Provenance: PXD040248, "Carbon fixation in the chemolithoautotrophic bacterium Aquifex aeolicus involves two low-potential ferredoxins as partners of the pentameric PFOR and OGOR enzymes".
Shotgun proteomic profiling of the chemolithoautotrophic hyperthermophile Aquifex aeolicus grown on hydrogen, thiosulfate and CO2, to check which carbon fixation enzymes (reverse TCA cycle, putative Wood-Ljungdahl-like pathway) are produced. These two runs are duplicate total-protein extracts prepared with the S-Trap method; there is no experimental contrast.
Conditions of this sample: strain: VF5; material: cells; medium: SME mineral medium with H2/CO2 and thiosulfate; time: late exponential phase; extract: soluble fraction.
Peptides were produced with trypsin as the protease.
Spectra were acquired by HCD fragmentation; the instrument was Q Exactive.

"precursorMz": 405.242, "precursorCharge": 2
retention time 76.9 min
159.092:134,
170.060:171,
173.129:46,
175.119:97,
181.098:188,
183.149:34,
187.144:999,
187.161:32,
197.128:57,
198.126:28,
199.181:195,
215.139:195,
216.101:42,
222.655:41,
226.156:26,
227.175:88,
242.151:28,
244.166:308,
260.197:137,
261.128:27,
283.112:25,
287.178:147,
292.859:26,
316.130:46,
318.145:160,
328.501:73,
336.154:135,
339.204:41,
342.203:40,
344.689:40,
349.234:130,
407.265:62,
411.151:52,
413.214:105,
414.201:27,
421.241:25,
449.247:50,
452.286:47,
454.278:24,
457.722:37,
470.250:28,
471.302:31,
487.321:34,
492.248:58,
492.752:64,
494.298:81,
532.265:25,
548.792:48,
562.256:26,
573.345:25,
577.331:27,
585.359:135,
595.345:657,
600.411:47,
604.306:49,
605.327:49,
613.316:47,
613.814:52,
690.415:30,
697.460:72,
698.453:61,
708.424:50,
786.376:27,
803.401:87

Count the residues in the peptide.
It has 7 residues.

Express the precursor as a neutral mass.
808.469 Da, which is the difference m/z − 1.00728 multiplied by 2.

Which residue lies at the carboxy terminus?
Lysine (K)

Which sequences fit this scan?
{"TLTSFLK": 0.99}

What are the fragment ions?
187.144 a2, 197.128 b2-18, 215.139 b2, 260.197 y2, 318.145 internal TSF-18, 336.154 internal TSF, 407.265 y3, 494.298 y4, 577.331 y5-18, 595.345 y5, 690.415 y6-18, 708.424 y6